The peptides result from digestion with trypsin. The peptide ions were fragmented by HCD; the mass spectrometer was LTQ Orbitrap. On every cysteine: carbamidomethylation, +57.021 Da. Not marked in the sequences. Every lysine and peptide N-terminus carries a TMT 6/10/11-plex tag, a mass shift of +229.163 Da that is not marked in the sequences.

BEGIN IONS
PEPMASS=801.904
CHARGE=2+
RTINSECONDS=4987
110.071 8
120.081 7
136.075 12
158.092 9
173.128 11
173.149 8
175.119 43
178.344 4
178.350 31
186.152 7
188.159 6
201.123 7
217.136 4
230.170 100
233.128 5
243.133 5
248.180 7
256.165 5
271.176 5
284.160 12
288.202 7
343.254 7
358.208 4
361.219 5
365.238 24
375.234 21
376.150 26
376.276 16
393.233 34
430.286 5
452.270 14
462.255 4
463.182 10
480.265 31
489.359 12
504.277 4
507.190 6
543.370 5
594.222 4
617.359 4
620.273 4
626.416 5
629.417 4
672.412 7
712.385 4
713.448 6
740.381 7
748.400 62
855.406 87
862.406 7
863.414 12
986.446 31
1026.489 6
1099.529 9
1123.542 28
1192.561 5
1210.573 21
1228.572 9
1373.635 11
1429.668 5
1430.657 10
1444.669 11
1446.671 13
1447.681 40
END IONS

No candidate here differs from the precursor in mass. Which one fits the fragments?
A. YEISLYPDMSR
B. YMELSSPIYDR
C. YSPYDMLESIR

Option C, YSPYDMLESIR. A count of matched b and y ions gives 3 for A, 3 for B and 16 for C.

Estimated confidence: confident, 99%
Peaks accounted for: 136.075 imm. Y | 158.092 y1-17 | 173.128 int. SI-28 | 175.119 y1 | 201.123 int. SI | 230.170 whole tag | 243.133 int. LE | 271.176 y2-17 | 288.202 y2 | 358.208 y3-17 | 365.238 a1 | 375.234 y3 | 376.150 int. PYD | 393.233 b1 | 452.270 a2 | 462.255 b2-18 | 463.182 int. SPYD | 480.265 b2 | 504.277 y4 | 507.190 int. PYDM | 617.359 y5 | 620.273 int. PYDML | 712.385 a4 | 740.381 b4 | 748.400 y6 | 855.406 b5 | 986.446 b6 | 1026.489 y8 | 1099.529 b7 | 1123.542 y9 | 1192.561 y10-18 | 1210.573 y10 | 1228.572 b8